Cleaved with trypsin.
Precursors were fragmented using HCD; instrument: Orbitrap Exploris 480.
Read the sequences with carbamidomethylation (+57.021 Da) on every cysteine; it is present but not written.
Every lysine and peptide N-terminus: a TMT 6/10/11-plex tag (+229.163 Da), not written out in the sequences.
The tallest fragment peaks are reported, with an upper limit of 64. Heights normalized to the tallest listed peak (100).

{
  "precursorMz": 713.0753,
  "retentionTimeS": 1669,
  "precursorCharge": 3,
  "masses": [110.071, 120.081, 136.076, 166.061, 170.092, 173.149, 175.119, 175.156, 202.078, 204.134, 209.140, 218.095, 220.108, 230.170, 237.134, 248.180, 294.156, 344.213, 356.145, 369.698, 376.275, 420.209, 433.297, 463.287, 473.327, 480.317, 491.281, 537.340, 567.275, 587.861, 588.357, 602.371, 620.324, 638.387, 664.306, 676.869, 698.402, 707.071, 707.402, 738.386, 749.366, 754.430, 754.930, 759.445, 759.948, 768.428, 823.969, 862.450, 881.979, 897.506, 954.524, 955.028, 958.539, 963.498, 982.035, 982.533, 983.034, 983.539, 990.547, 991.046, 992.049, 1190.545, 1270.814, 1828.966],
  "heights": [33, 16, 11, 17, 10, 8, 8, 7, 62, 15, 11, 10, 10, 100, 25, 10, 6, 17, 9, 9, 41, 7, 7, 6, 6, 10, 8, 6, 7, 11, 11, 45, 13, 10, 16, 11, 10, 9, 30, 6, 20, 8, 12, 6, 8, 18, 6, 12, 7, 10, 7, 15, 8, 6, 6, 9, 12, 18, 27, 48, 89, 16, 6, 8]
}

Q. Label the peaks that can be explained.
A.
* 120.08 = imm(F)
* 230.17 = tag ion
* 344.21 = b1
* 376.28 = y1
* 463.29 = a2
* 480.32 = y4²⁺
* 491.28 = b2
* 537.34 = y5²⁺
* 587.86 = y6²⁺
* 588.36 = y6²⁺ M+1
* 602.37 = y3
* 620.32 = b3
* 638.39 = y7²⁺
* 698.40 = NKPE internal
* 707.07 = p-H2O³⁺
* 707.40 = p-NH3³⁺
* 749.37 = b4
* 759.45 = y9²⁺
* 759.95 = y9²⁺ M+1
* 768.43 = b9²⁺
* 823.97 = y10²⁺
* 862.45 = b5
* 897.51 = y11²⁺
* 963.50 = b6

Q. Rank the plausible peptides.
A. NFEEITTNKPEK
ID confidence: confident, 99%
Next best: nothing close

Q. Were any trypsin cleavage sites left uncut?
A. No missed sites.

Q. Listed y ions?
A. y1, y3, y4, y5, y6, y7, y9, y10 and y11.

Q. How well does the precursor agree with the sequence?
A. Theoretical m/z = 713.0751, thus error = +0.3 ppm.